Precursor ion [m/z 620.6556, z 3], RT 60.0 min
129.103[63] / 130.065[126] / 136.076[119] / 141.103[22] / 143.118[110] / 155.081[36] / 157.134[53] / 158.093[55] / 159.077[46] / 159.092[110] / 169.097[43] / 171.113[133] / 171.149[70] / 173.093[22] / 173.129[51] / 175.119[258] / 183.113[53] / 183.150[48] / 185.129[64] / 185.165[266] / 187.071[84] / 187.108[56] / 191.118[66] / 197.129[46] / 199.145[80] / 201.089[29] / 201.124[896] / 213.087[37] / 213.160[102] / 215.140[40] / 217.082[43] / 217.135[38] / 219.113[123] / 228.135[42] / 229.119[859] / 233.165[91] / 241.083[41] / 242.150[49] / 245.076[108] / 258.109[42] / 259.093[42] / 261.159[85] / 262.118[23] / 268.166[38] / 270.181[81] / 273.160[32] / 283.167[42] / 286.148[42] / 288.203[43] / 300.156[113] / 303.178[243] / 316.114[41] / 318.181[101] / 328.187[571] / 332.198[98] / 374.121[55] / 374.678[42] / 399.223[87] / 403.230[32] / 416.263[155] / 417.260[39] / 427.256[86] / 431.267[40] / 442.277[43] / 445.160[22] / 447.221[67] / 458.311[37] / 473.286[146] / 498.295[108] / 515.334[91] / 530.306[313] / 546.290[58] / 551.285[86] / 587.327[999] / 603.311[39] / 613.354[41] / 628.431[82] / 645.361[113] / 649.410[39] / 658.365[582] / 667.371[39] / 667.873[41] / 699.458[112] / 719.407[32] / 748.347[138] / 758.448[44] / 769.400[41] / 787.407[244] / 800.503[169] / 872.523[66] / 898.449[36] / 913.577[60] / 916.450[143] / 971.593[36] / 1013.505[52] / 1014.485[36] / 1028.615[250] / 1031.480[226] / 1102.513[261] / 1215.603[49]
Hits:
#1 DLVVAFLADEEAGGGLGAR | 99%
Formula: C81H130N22O28
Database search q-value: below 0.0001
Protein's organism: Frankia alni
Order taken from the database: D1-L2, G17-A18
Identified fragments:
143.118 internal VA-CO
157.134 internal LA-CO
158.093 y1-NH3
159.077 internal AD-CO
171.113 internal VA
171.149 internal VV-CO
173.093 internal EA-CO
175.119 y1
185.129 internal LA
187.071 internal AD
191.118 internal AF-CO
199.145 internal VV
201.089 internal EA
201.124 a2
217.082 internal DE-CO
219.113 internal AF
228.135 internal GGL
229.119 b2
233.165 internal FL-CO
241.083 internal EE-H2O
242.150 internal LGA
245.076 internal DE
258.109 internal EAG
259.093 internal EE
261.159 internal FL
270.181 internal VVA
286.148 y3-NH3
300.156 internal LAD
303.178 y3
316.114 internal ADE
318.181 internal VAF
328.187 b3
332.198 internal AFL
374.121 internal DEE
416.263 y4
427.256 b4
431.267 internal VAFL
445.160 internal ADEE
447.221 internal FLAD
473.286 y5
498.295 b5
530.306 y6
587.327 y7
645.361 b6
658.365 y8
758.448 b7
769.400 y9-H2O
787.407 y9
916.450 y10
1031.480 y11
1102.513 y12
1215.603 y13
Probable second peptide in the scan: LVDLTALVGARL, charge 2, m/z 620.88; its peaks: b2 213.160, y2 288.203, y5 515.334, b6 613.354, y7 699.458, y8 800.503, y10 1028.615

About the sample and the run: Biological source: Frankia alni ACN14a. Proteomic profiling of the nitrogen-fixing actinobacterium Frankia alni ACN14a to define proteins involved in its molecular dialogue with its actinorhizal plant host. Sample details: strain: ACN14a. The protease here was trypsin. Mass spectrometer used: Q Exactive.